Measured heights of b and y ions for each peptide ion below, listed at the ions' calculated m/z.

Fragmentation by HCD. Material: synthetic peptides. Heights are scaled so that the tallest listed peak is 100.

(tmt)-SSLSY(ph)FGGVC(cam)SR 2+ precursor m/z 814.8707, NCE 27
1312.5392 = 34 y11
1225.5071 = 40 y10
1207.5598 = 92 b9
1112.4231 = 82 y9
1108.4913 = 37 b8
1051.4698 = 23 b7
994.4484 = 39 b6
847.3800 = 29 b5
635.2930 = 38 y6
604.3503 = 30 b4
578.2715 = 52 y5
517.3184 = 100 b3
422.1816 = 95 y3
404.2343 = 64 b2
317.2022 = 75 b1
262.1510 = 43 y2
175.1190 = 81 y1

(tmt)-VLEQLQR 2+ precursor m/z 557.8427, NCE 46
812.5079 = 3 b5
786.4468 = 19 y6
699.4238 = 54 b4
673.3628 = 8 y5
571.3653 = 100 b3
544.3202 = 24 y4
442.3227 = 68 b2
416.2616 = 10 y3
329.2386 = 83 b1
303.1775 = 13 y2
175.1190 = 96 y1

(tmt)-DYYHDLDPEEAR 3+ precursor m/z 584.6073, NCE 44
944.4319 = 2 y8
923.4097 = 3 b5
829.4050 = 2 y7
716.3210 = 1 y6
671.3238 = 73 b3
601.2940 = 84 y5
576.2640 = 4 b7^2
541.2491 = 3 y9^2
508.2605 = 99 b2
504.2412 = 9 y4
462.2085 = 20 b5^2
404.6950 = 10 b4^2
375.1987 = 17 y3
345.1971 = 100 b1
246.1561 = 46 y2
175.1190 = 42 y1

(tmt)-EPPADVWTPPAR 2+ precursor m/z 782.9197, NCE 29
1206.6266 = 100 y11
1125.5778 = 12 b8
1109.5739 = 8 y10
1024.5302 = 4 b7
838.4508 = 4 b6
826.4570 = 46 y7
739.3824 = 35 b5
727.3886 = 4 y6
603.8170 = 69 y11^2
456.2656 = 8 b2
440.2616 = 12 y4
359.2128 = 88 b1
175.1190 = 8 y1

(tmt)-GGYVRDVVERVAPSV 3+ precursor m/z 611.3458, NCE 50
1204.6523 = 7 b9
955.5571 = 6 y9
856.4887 = 13 y8
757.4203 = 13 y7
628.3777 = 9 y6
606.3448 = 29 b4
602.8298 = 32 b9^2
538.3085 = 20 b8^2
507.2765 = 100 b3
488.7743 = 19 b7^2
439.2401 = 63 b6^2
381.7266 = 11 b5^2
373.2082 = 6 y4
344.2131 = 48 b2
302.1711 = 38 y3
287.1917 = 12 b1
205.1183 = 28 y2
118.0863 = 7 y1